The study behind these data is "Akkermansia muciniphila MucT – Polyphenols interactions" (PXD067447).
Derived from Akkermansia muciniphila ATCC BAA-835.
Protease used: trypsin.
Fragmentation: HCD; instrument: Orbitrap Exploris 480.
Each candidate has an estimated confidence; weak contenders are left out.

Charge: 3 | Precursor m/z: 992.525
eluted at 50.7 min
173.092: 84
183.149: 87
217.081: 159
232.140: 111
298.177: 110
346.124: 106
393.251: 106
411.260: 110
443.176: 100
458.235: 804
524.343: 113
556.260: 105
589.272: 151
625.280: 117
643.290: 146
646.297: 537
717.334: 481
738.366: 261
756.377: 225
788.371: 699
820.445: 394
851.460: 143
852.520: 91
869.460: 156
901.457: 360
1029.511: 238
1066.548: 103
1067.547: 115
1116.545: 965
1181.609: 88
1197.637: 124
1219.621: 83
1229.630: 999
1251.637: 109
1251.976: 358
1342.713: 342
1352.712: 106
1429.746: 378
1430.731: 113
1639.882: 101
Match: unknown
Precursor neutral mass: 2974.553 Da